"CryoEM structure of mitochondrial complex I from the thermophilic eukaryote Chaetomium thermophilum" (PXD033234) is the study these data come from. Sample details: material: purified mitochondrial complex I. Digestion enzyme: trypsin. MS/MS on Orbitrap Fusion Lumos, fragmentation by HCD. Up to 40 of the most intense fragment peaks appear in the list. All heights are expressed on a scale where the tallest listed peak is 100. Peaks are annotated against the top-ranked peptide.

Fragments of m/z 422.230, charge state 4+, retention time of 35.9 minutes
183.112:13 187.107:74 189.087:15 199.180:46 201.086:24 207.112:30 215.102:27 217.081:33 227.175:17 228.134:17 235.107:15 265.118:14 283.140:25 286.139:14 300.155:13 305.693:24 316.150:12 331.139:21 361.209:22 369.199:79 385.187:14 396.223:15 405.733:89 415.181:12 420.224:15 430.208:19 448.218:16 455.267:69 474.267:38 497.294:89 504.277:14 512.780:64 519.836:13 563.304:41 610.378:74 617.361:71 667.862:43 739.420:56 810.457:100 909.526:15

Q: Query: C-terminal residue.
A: Arginine (R)

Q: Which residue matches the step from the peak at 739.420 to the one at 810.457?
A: The gap is 71.037, which matches alanine (A), residue mass 71.037.

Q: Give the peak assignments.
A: 369.199: y3 +GHR, 497.294: y4 +K, 610.378: y5 +I, 305.693: y5^2+, 739.420: y6 +E, 810.457: y7 +A, 405.733: y7^2+, 909.526: y8 +V, 455.267: y8^2+, 512.780: y9^2+ +D, 563.304: y10^2+ +T, 235.107: b2 +FS, 448.218: b5 +VGG, 361.209: y6-H2O^2+, 667.862: y13-H2O^2+, 430.208: b5-H2O, 207.112: a2, 420.224: a5, 187.107: int(SV), 189.087: int(TD-CO), 201.086: int(AE), 215.102: int(DV), 217.081: int(TD), 228.134: int(GGL), 286.139: int(DVA), 300.155: int(VAE), 316.150: int(TDV), 415.181: int(DVAE)

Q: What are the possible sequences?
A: FSVGGLTDVAEIKGHR [high, 99%]

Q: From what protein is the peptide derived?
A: Lon protease homolog, mitochondrial (PIM1, G0S8D7, Chaetomium thermophilum), residues 630 to 645.

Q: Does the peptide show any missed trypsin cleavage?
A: 1 left uncut: after K13.

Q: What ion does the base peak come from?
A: The identity of the m/z 810.457 peak is y7: the last 7 residues (AEIKGHR), charge 1+.